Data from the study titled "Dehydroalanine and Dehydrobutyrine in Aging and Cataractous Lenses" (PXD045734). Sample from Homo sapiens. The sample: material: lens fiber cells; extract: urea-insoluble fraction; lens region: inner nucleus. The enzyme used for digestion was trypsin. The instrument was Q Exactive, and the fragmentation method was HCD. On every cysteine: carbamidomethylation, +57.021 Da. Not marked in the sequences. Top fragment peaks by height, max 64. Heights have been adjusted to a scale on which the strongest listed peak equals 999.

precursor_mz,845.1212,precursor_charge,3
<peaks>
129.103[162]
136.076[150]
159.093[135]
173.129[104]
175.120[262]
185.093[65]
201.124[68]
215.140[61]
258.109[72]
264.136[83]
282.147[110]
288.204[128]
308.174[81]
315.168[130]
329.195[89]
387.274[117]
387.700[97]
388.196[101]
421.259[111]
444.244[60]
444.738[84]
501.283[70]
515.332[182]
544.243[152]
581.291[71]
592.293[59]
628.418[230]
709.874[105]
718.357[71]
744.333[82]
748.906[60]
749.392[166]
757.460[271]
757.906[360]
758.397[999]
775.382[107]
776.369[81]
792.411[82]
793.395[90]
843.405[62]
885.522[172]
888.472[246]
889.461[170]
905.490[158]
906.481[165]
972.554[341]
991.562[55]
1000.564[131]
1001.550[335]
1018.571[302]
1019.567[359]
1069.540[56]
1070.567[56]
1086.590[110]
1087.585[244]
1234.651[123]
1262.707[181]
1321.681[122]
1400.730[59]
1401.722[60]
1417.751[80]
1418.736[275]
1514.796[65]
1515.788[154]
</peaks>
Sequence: QQ[Deamidated]LNIHGLLPPSFN[Deamidated]SQEIQVLR (90%); else QQLN[Deamidated]IHGLLPPSFN[Deamidated]SQEIQVLR (10%)
These differ only in where the modification sits.
Modified residues: deamidation on Q2 and deamidation on N14 | Formula: C113H181N31O35 | Backbone bonds with an ion: 16 of 21 | Source protein: NADP-dependent malic enzyme (ME1, P48163) | Taxon: Homo sapiens | Precursor neutral mass: 2532.342 Da | Order not shown by the fragments: Q1-Q2, L3-G7
Fragment annotation (best match):
mz,ion
175.120,y_1
288.204,y_2
387.274,y_3
515.332,y_4
628.418,y_5
757.460,y_6
885.522,y_7
972.554,y_8
1087.585,y_9
1234.651,y_10
1321.681,y_11
1418.736,y_12
709.874,y_12²⁺
1515.788,y_13
758.397,y_13²⁺
258.109,b_2
792.411,b_7
905.490,b_8
1018.571,b_9
1400.730,y_12-H2O
749.392,y_13-H2O²⁺
581.291,b_5-NH3
718.357,b_6-NH3
775.382,b_7-NH3
387.700,b_7-H2O²⁺
388.196,b_7-NH3²⁺
444.244,b_8-H2O²⁺
444.738,b_8-NH3²⁺
1000.564,b_9-H2O
1001.550,b_9-NH3
501.283,b_9-NH3²⁺
185.093,int PS
264.136,int PPS-H2O
282.147,int PPS
308.174,int IHG
421.259,int IHGL
544.243,int PPSFN[Deamidated]
1019.567,b_9+i
1401.722,y_12-H2O+i